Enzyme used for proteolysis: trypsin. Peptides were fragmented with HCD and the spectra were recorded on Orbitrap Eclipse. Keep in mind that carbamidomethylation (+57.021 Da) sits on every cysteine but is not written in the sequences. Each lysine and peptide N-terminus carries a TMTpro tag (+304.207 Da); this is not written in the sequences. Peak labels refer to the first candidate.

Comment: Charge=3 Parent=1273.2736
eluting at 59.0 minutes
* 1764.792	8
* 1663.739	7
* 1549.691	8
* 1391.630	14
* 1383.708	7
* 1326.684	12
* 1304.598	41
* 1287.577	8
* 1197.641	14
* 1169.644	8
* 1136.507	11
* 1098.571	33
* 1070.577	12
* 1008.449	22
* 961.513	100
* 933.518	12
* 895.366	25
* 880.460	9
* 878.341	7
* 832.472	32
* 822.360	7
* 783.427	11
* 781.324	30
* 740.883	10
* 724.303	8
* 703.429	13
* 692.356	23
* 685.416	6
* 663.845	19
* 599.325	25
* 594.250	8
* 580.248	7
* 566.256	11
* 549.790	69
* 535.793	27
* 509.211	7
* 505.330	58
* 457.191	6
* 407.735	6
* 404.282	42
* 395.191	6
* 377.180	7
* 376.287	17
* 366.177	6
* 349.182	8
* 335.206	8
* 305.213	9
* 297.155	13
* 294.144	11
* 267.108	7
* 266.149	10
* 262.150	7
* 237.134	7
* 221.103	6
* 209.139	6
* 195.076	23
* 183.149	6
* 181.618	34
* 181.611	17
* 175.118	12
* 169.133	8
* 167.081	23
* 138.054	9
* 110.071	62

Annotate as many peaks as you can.
175.118 (y1), 262.150 (y2), 349.182 (y3), 509.211 (y4), 580.248 (y5), 724.303 (y7), 781.324 (y8), 895.366 (y9), 1008.449 (y10), 1136.507 (y11), 1304.598 (y13), 1391.630 (y14), 1549.691 (y16), 1663.739 (y17), 1764.792 (y18), 404.282 (b1), 505.330 (b2), 703.429 (b4), 832.472 (b5), 961.513 (b6), 1098.571 (b7), 549.790 (b7^2), 1197.641 (b8), 599.325 (b8^2), 1326.684 (b9), 663.845 (b9^2), 1383.708 (b10), 692.356 (b10^2), 740.883 (b11^2), 878.341 (y9-NH3), 1287.577 (y13-NH3), 685.416 (b4-H2O), 880.460 (b14-H3PO4^2), 376.287 (a1), 933.518 (a6), 1070.577 (a7), 1169.644 (a8), 209.139 (internal HV-CO), 237.134 (internal HV), 267.108 (internal EH), 297.155 (internal PAQ), 366.177 (internal EHV), 457.191 (internal PTEE), 594.250 (internal PTEEH), 110.071 (imm. H), 305.213 (whole tag)

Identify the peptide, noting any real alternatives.
VTPTEEHVEGPLPS[Phospho]PVTNGTSPAQLNGGSACSSR
ID confidence: 99%

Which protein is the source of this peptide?
Na(+)/H(+) exchange regulatory cofactor NHE-RF2 (NHERF2, Q15599), residues 241 to 274.

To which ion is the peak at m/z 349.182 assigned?
It is y3 at m/z 349.182: the last 3 residues (SSR), charge 1+.

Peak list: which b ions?
b1, b2, b4, b5, b6, b7, b8, b9, b10 and b11.

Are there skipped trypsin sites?
Count: 0.